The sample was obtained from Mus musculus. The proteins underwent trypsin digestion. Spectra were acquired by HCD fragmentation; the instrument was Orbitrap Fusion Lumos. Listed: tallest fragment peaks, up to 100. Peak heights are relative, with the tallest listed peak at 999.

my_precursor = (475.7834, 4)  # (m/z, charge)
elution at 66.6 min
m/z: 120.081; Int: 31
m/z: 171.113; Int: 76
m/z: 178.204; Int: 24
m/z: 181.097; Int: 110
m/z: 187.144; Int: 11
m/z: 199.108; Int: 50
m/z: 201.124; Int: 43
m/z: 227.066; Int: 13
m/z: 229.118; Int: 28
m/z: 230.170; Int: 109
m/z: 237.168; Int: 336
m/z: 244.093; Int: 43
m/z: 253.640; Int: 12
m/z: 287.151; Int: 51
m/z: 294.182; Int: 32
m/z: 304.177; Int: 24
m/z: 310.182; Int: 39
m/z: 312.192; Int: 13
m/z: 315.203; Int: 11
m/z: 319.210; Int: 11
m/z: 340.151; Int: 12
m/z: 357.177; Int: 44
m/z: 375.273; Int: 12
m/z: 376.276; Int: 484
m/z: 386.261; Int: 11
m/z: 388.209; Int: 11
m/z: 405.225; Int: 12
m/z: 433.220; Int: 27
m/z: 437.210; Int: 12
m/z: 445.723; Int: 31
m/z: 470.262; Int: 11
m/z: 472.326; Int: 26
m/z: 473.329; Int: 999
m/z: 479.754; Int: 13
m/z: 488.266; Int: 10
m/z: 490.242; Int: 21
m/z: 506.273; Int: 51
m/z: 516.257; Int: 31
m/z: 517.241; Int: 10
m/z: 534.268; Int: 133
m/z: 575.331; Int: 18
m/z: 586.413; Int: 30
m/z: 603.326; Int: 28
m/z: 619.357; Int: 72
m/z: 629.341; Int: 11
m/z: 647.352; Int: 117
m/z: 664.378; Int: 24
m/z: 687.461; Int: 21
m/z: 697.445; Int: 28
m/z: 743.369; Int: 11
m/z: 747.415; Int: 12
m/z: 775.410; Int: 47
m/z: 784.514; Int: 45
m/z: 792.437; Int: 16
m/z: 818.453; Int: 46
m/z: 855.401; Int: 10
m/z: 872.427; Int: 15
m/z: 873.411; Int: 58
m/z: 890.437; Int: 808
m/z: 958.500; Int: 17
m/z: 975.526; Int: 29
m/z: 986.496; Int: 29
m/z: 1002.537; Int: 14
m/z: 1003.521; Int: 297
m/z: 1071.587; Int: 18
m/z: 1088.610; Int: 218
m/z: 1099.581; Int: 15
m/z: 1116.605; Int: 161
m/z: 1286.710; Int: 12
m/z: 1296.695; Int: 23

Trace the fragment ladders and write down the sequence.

Precursor m/z 475.7834, charge 4+, neutral mass 1899.104 Da.

Stepping through the y ions from the C-terminus, beginning from water plus a proton (19.018):
y1 376.276: +357.258 = K(+229.16)
y2 473.329: +97.053 = P
y3 586.413: +113.084 = L/I
y4 687.461: +101.048 = T
y5 784.514: +97.053 = P
Intact peptide (MH+) less the final y ion: 1115.60 = an unread stretch

Beginning at a proton (1.007), read the b ions from the N-terminus:
b2 304.177: +303.170 = maybe F + R; order not shown
b3 433.220: +129.043 = E
b4 534.268: +101.048 = T
b5 647.352: +113.084 = L/I
b6 775.410: +128.058 = Q
b7 890.437: +115.027 = D
b8 1003.521: +113.084 = L/I
b9 1116.605: +113.084 = L/I

Partial sequence: {303.170}ETLQDLLPTLPK(tmt). Mass does not tell L from I, so L stands for either.

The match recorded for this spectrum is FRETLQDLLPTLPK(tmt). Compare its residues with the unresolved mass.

FR accounts for the 303.170 gap (calc. 303.170).
Calculated mass 1899.103 Da; observed 1899.104 Da.

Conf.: firm, 99%
Peak annotations: 120.081 = imm(F) | 171.113 = int PT-28 | 181.097 = int PT-18 | 199.108 = int PT | 201.124 = int DL-28 | 229.118 = int DL | 230.170 = whole tag | 237.168 = y2^2 | 244.093 = int QD | 287.151 = b2-17 | 294.182 = int LPT-18 | 304.177 = b2 | 312.192 = int LPT | 357.177 = int LQD | 376.276 = y1 | 388.209 = b6^2 | 405.225 = a3 | 433.220 = b3 | 437.210 = b7-17^2 | 445.723 = b7^2 | 470.262 = int LQDL | 473.329 = y2 | 506.273 = a4 | 516.257 = b4-18 | 517.241 = b4-17 | 534.268 = b4 | 586.413 = y3 | 619.357 = a5 | 629.341 = b5-18 | 647.352 = b5 | 687.461 = y4 | 747.415 = a6 | 775.410 = b6 | 784.514 = y5 | 872.427 = b7-18 | 873.411 = b7-17 | 890.437 = b7 | 975.526 = a8 | 986.496 = b8-17 | 1003.521 = b8 | 1088.610 = a9 | 1099.581 = b9-17 | 1116.605 = b9 | 1296.695 = b11-18